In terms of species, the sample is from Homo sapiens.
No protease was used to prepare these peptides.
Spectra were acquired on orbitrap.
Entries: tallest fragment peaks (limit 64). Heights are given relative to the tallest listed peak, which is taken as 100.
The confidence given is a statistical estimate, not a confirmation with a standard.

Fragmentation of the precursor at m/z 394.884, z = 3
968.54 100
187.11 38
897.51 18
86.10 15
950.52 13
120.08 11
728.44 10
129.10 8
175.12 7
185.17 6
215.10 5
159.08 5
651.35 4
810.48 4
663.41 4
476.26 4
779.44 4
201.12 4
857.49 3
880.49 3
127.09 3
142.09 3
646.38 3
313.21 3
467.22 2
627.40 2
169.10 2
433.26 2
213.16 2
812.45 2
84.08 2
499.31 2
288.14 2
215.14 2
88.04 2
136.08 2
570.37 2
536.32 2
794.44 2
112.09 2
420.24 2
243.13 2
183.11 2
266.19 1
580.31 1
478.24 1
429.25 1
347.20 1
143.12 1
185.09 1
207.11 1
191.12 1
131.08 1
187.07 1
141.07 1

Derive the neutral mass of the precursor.
1181.630 Da; that is (m/z − 1.00728) times 3.

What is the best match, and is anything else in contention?
DVASFFGKRR - near certain

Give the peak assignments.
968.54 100 y8
187.11 38 a2
897.51 18 y7
86.10 15 unknown
950.52 13 unknown
120.08 11 Imm-F
728.44 10 unknown
129.10 8 unknown
175.12 7 y1
185.17 6 unknown
215.10 5 b2
159.08 5 internal AS
651.35 4 unknown
810.48 4 y6
663.41 4 y5
476.26 4 y8-NH3++
779.44 4 unknown
201.12 4 unknown
857.49 3 unknown
880.49 3 y7-NH3
127.09 3 unknown
142.09 3 unknown
646.38 3 y5-NH3
313.21 3 y2-H2O
467.22 2 unknown
627.40 2 unknown
169.10 2 unknown
433.26 2 unknown
213.16 2 unknown
812.45 2 unknown
84.08 2 Imm-K-NH3
499.31 2 y4-NH3
288.14 2 unknown
215.14 2 unknown
88.04 2 a1
136.08 2 unknown
570.37 2 unknown
536.32 2 unknown
794.44 2 unknown
112.09 2 Imm-R-NH3
420.24 2 unknown
243.13 2 unknown
183.11 2 unknown
266.19 1 unknown
580.31 1 unknown
478.24 1 unknown
429.25 1 unknown
347.20 1 unknown
143.12 1 unknown
185.09 1 unknown
207.11 1 unknown
191.12 1 unknown
131.08 1 internal AS-CO
187.07 1 unknown
141.07 1 internal AS-H2O
Another precursor seems to contribute: IVIETGPLKGR (3+), giving 213.16 = b2 | 570.37 = y5 | 627.40 = y6 | 728.44 = y7 | 857.49 = y8